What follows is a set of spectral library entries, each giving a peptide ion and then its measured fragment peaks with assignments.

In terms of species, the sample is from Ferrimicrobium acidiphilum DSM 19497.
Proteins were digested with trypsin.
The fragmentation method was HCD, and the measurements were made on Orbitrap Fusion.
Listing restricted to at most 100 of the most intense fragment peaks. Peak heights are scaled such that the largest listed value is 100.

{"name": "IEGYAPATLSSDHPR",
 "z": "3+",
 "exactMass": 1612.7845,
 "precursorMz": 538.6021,
 "mz_array": [136.076,141.102,169.097,173.389,173.408,175.119,179.419,187.070,193.097,197.129,206.588,215.139,216.123,221.092,243.134,247.105,252.134,257.736,270.145,272.172,292.130,300.155,304.130,306.150,316.167,332.124,349.661,350.134,360.855,365.218,393.180,403.159,406.206,409.231,416.226,421.172,435.222,439.598,456.730,468.393,477.614,479.129,492.251,506.262,508.341,511.298,521.522,523.275,524.262,531.771,534.259,534.813,535.057,540.679,540.776,543.252,567.290,576.295,595.845,611.290,623.364,657.829,658.897,672.311,677.333,678.325,686.337,698.322,702.345,715.910,741.853,742.354,750.859,785.387,803.404,804.391,809.375,811.405,876.486,912.451,983.489,1062.531,1080.542,1080.814,1100.493,1151.571],
 "intensity_array": [5.5,4.2,5.2,15.2,3.1,2.0,1.2,1.8,6.0,1.5,1.4,46.7,2.8,13.6,31.6,1.4,1.8,1.2,5.4,12.7,7.1,7.7,2.7,1.4,1.4,5.5,2.7,7.9,2.0,1.7,1.9,3.0,1.6,16.1,2.8,6.3,5.0,3.5,4.3,1.6,2.7,1.4,4.0,2.5,3.1,1.6,2.1,2.6,2.9,18.0,3.6,2.1,3.9,2.8,100.0,2.6,4.6,33.8,1.6,11.0,4.0,4.4,2.2,4.1,3.6,2.2,30.0,44.4,2.7,3.3,7.1,10.0,13.5,4.2,3.5,2.1,2.1,22.0,2.3,23.7,11.4,3.1,58.5,2.7,3.1,4.6],
 "assignment": ["Imm-Y","internal AP-CO","internal AP","","","y1","","internal EG","internal GY-CO","","","a2","","internal GY","b2","","internal PAT-H2O","","internal PAT","y2","internal GYA","b3","","y5^2","","internal EGY-H2O","y6^2","internal EGY","","","","","y7^2","y3","","internal EGYA","","","y8^2","","","","y9^2","a5","","","","","y4","y10-H2O^2","b5","","","","y10^2","","y11-H2O^2","y11^2","","y5","","y12^2","","","y13-H2O^2","","y13^2","y6","b7","","y14-H2O^2","y14-H2O^2+i","y14^2","b8-H2O","","","","y7","","y8","y9","y10-H2O","y10","","","y11"]}
Reliability: confident